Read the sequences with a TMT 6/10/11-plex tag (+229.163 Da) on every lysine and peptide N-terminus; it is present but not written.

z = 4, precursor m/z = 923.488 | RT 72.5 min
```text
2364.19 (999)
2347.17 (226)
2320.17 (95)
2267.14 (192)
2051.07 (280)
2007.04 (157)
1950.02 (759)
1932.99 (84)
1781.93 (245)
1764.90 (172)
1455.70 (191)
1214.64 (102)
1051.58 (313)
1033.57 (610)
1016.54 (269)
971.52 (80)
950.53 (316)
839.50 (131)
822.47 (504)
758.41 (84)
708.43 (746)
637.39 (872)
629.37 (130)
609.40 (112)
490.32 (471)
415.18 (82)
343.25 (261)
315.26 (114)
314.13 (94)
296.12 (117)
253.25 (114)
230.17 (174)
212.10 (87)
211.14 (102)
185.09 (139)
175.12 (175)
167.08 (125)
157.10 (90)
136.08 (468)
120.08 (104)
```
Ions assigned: y1 +R = 175.12, y5 = 629.37, y6 +E = 758.41, y14 = 1781.93, y16 +PA = 1950.02, y17 +T = 2051.07, y19 +SE = 2267.14, y20 +P = 2364.19, b1 +I = 343.25, b2 +F = 490.32, b3 +F = 637.39, b4 +A = 708.43, b5 +N = 822.47, b6 +Q = 950.53, b7 +T = 1051.58, b8 +Y = 1214.64, b16 = 2007.04, y11-NH3 = 1455.70, y14-NH3 = 1764.90, y16-NH3 = 1932.99, y20-NH3 = 2347.17, b7-H2O = 1033.57, a1 = 315.26, a3 = 609.40, internal-PS-CO = 157.10, internal-PS-H2O = 167.08, internal-PS = 185.09, internal-LP = 211.14, internal-PSE-H2O = 296.12, internal-PSE = 314.13, internal-PSET = 415.18, imm F = 120.08, imm Y = 136.08, tag ion = 230.17
Rank 1: IFFANQTYLPSETPAPLVHYREEELNNLR (0.99)
PTMs: only the fixed ones
Share of listed intensity explained: 93%
Backbone bonds with an ion: 17 of 28
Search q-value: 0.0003
Stretches of unproven order: S11-E12, P14-A15, L17-E23, L25-L28

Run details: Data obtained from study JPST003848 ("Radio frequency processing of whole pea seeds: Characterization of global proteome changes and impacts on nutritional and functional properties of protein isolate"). Taxonomy: Lathyrus oleraceus subsp. oleraceus. Conditions of this sample: material: seed protein isolate. Proteolysis: trypsin. Instrument = Q Exactive.